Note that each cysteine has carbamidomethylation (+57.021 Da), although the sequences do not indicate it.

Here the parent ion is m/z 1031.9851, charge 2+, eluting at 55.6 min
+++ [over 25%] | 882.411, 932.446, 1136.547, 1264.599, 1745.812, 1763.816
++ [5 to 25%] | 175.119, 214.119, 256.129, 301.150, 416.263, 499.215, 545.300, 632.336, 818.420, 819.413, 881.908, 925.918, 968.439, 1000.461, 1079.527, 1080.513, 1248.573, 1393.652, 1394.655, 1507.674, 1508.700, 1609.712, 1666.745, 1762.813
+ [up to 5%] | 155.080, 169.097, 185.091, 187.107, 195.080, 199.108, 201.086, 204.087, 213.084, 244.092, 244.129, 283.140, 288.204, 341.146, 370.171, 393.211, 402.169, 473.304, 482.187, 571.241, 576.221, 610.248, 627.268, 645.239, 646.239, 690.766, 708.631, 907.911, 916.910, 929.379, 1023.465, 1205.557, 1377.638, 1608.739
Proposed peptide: GGVSPGTNEQGFNWSEQLR
Match probability: 99%
Runners-up: -
Intensity explained: 46% | Bond coverage: 15 of 18 | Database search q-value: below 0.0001 | Species: Sordaria macrospora | Order taken from the database: G1-V3, P5-G6
Fragment ions: 155.080 (internal PG) | 169.097 (internal VS-H2O) | 175.119 (y1) | 185.091 (internal SP) | 187.107 (internal VS) | 214.119 (b3) | 244.092 (internal NE) | 244.129 (internal GVS) | 256.129 (internal PGT) | 283.140 (b4-H2O) | 288.204 (y2) | 301.150 (b4) | 370.171 (internal PGTN) | 416.263 (y3) | 499.215 (internal PGTNE) | 545.300 (y4) | 627.268 (internal PGTNEQ) | 632.336 (y5) | 818.420 (y6) | 881.908 (y15++) | 916.910 (y16-NH3++) | 932.446 (y7) | 1023.465 (parent-NH3++) | 1079.527 (y8) | 1136.547 (y9) | 1264.599 (y10) | 1393.652 (y11) | 1394.655 (y11 isotope) | 1507.674 (y12) | 1608.739 (y13) | 1762.813 (y15)

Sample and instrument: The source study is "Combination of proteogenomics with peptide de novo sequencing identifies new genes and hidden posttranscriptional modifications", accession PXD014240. The sample material stems from Sordaria macrospora. Experimental condition: strain: R19027 (wild type); genotype: wild type; genome: PRJNA391581; material: mycelium; time: 7 days; medium: BMM liquid medium; method: trypsin digestion, pH 8. The protein sample was treated with trypsin for digestion.